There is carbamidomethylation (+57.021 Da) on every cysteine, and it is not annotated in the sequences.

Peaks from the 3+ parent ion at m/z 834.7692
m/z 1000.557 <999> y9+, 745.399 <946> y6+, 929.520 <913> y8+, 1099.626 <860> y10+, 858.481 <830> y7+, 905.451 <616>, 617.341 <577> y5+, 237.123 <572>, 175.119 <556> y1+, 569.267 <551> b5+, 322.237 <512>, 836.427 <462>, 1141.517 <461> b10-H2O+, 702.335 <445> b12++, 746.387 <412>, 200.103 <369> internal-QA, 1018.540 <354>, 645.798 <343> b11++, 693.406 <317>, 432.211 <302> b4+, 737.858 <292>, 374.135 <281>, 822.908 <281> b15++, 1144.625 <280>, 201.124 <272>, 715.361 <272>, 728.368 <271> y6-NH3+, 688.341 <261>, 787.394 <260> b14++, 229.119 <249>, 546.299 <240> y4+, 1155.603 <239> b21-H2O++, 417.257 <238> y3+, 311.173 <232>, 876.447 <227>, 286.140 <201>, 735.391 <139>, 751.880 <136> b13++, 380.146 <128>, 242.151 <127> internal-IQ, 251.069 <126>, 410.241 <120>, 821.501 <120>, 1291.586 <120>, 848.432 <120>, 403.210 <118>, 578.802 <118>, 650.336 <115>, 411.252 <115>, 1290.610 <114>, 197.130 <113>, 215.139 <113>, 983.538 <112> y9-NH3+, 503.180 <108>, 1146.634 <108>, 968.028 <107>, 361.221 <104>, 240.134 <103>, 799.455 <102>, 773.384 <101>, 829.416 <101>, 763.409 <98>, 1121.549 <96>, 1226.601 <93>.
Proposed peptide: KSTDHPKYSDMIVAAIQAEKNR (99%)
Theoretical neutral mass: 2501.2697 Da; Precursor error: +6.4 ppm; Share of listed intensity explained: 54%; Bond coverage: 12 of 21; Source protein: Histone H1.0 (H1-0, P07305); Protein's organism: Homo sapiens; Residues whose order the peaks leave open: K1-D4, P6-M11, K20-N21

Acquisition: The biological source of the sample is Homo sapiens. Conditions of this sample: material: colon mucosa biopsy (sigmoid); clinical group: ulcerative colitis (non-inflamed tissue); method: nanoLC C18, Q Exactive Plus, positive DDA, label-free. Proteins were subjected to digestion with trypsin. Which fragmentation method? HCD.